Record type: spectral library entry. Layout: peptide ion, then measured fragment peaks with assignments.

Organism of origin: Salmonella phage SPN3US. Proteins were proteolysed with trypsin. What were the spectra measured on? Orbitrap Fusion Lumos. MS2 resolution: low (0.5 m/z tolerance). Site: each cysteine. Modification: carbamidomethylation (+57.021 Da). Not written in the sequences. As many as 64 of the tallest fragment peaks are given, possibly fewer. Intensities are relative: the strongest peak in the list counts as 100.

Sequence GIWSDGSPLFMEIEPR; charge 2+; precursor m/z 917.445
m=136.2;h=8,
m=143.2;h=18 a2,
m=159.1;h=100 Imm-W,
m=160.1;h=16,
m=171.1;h=14 b2,
m=175.1;h=8 y1,
m=187.2;h=7,
m=217.2;h=8,
m=244.2;h=6,
m=245.2;h=7,
m=246.1;h=7,
m=272.2;h=59 y2,
m=273.2;h=10,
m=274.2;h=10,
m=284.2;h=16,
m=286.2;h=35,
m=287.2;h=7,
m=347.1;h=8,
m=355.2;h=13,
m=357.2;h=12 b3,
m=358.2;h=9,
m=371.1;h=10,
m=372.2;h=8,
m=383.2;h=21 y3-H2O,
m=389.1;h=9,
m=401.2;h=15 y3,
m=402.2;h=7,
m=421.2;h=11,
m=429.3;h=7,
m=430.3;h=8,
m=454.3;h=7,
m=482.2;h=7,
m=514.3;h=13 y4,
m=515.2;h=9,
m=566.7;h=9,
m=643.3;h=14 y5,
m=644.4;h=8,
m=659.4;h=8,
m=727.4;h=46,
m=728.5;h=26,
m=774.4;h=15 y6,
m=775.3;h=15,
m=826.5;h=15,
m=827.5;h=13,
m=921.4;h=14 y7,
m=922.4;h=17,
m=939.6;h=11,
m=940.6;h=10,
m=1040.6;h=8,
m=1041.7;h=9,
m=1131.6;h=40 y9,
m=1132.5;h=74,
m=1133.6;h=11,
m=1141.6;h=10,
m=1142.6;h=8,
m=1183.6;h=30,
m=1184.6;h=8,
m=1219.6;h=7,
m=1275.5;h=8 y11,
m=1276.6;h=16,
m=1385.7;h=7,
m=1386.8;h=15,
m=1391.6;h=7,
m=1478.6;h=9
Assignment confidence: near certain

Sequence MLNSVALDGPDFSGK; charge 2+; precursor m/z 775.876
m=104.2;h=18,
m=129.1;h=17 y1-H2O,
m=159.2;h=10,
m=169.1;h=18,
m=172.2;h=16,
m=175.1;h=14,
m=185.2;h=11,
m=187.1;h=15 y2-NH3,
m=202.1;h=13,
m=204.2;h=10 y2,
m=217.2;h=100 a2,
m=228.3;h=13,
m=244.2;h=14,
m=245.1;h=50 b2,
m=255.1;h=11,
m=270.2;h=10,
m=283.1;h=50,
m=284.1;h=26,
m=291.2;h=23 y3,
m=297.1;h=11,
m=299.3;h=12,
m=300.2;h=12,
m=301.1;h=37,
m=315.2;h=10,
m=326.2;h=10,
m=327.1;h=17,
m=341.3;h=11 b3-H2O,
m=353.2;h=12,
m=354.2;h=24 y7++,
m=355.1;h=30,
m=359.2;h=22 b3,
m=369.1;h=10,
m=372.1;h=34,
m=410.3;h=11,
m=413.2;h=14,
m=414.3;h=11,
m=427.2;h=12,
m=428.2;h=36 b4-H2O,
m=438.3;h=29 y4,
m=440.2;h=18,
m=446.2;h=14 b4,
m=457.2;h=10,
m=468.3;h=17 y9++,
m=500.2;h=12,
m=524.4;h=10,
m=525.3;h=15,
m=580.3;h=21,
m=650.3;h=25 y6,
m=651.3;h=21,
m=707.3;h=93 y7,
m=708.2;h=18 y7 iso1,
m=752.4;h=41,
m=766.9;h=22 prec-H2O++,
m=822.4;h=45 y8,
m=823.4;h=67,
m=824.4;h=16,
m=935.4;h=36 y9,
m=1006.5;h=86 y10,
m=1007.5;h=13 y10 iso1,
m=1009.5;h=30,
m=1066.5;h=95,
m=1067.5;h=19,
m=1105.5;h=17 y11,
m=1179.6;h=18
Assignment confidence: near certain